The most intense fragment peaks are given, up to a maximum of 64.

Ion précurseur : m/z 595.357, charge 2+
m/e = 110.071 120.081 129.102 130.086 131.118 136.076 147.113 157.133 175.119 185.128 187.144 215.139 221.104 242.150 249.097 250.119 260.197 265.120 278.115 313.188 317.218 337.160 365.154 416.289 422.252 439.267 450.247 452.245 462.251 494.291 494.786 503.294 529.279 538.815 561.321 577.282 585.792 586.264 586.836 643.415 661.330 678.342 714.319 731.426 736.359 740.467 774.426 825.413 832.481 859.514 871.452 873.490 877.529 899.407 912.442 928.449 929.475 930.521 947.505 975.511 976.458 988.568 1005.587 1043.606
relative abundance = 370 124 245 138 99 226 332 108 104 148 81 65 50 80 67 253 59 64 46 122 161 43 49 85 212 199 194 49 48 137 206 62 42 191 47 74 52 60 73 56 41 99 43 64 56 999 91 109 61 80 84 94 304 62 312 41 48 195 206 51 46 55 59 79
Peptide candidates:
  LAQHPNIVGLK [secure]
Cleavages seen: 9 of 10
Order not shown by the fragments: N6-I7
Explained peaks: y7 = 740.467, immonium H = 110.071, y1 = 147.113, y8 = 877.529, y1-H2O = 129.102, a4 = 422.252, y9-NH3^2 = 494.786, y8^2 = 439.267, b9 = 930.521, b4 = 450.247, y10^2 = 538.815, y3 = 317.218, b2 = 185.128, y1-NH3 = 130.086, b3 = 313.188, a2 = 157.133, b8 = 873.490, b7 = 774.426, y4 = 416.289, b10 = 1043.606, p-NH3^2 = 586.836, y9^2 = 503.294, y9 = 1005.587, y2 = 260.197, y6 = 643.415, y9-NH3 = 988.568, internal AQH = 337.160

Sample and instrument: Sampled organism(s): Scophthalmus maximus. Sample conditions: material: liver lipid droplets; time: 48 hours post-injection; treatment: PBS injection (control). Enzyme: trypsin. Fragment spectra were generated by HCD and measured on Q Exactive HF.